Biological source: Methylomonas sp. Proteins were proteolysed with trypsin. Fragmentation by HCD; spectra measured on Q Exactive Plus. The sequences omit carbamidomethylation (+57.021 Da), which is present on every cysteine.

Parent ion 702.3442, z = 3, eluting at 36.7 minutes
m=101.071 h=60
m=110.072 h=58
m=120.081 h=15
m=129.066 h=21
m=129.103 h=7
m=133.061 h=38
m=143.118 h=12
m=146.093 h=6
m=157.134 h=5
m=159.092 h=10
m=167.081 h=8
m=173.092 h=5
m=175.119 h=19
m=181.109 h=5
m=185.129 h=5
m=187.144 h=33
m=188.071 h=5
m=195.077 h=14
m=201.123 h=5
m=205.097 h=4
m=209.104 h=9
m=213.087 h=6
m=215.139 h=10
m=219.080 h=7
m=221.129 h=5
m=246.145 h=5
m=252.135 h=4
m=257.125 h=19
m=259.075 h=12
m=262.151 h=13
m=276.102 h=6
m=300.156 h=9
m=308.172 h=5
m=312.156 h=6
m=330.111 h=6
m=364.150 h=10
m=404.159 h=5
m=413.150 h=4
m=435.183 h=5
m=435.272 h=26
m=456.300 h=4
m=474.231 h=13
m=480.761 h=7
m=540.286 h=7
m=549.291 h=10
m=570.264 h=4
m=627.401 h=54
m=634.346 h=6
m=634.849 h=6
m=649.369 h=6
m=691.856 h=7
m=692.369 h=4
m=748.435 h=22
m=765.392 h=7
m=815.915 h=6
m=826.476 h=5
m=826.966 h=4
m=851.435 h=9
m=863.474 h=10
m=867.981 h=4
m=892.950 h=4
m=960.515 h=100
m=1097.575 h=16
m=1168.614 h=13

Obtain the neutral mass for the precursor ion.
A neutral mass of 2104.011 Da follows from (m/z − 1.00728) × 3.

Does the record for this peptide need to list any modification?
Yes, report oxidation on M4.

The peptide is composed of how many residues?
19 amino acid residues.

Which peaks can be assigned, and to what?
175.119 is y1 +R; 435.272 is y3 +FI; 649.369 is y5 +VD; 748.435 is y6 +V; 960.515 is y8 +PD; 480.761 is y8(2+); 1097.575 is y9 +H; 549.291 is y9(2+); 1168.614 is y10 +A; 634.346 is y11(2+) +V; 691.856 is y12(2+) +D; 765.392 is y13(2+) +F; 815.915 is y14(2+) +T; 851.435 is y15(2+) +A; 129.066 is b2 +GA; 257.125 is b3 +Q; 404.159 is b4 +M[+15.9949]; 540.286 is y9-H2O(2+); 101.071 is a2; 173.092 is int(AT); 181.109 is int(AH-CO); 209.104 is int(AH); 213.087 is int(PD); 219.080 is int(M[+15.9949]A); 276.102 is int(QM[+15.9949]); 308.172 is int(VAH); 312.156 is int(PDV); 364.150 is int(TFD); 110.072 is imm H; 120.081 is imm F; 634.849 is y11(2+)+i

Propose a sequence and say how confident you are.
GAQM[+15.9949]ATFDVAHPDVVDFIR (confidence 99%)

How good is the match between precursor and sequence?
Calculation gives m/z 702.3422, hence an error of +2.8 ppm.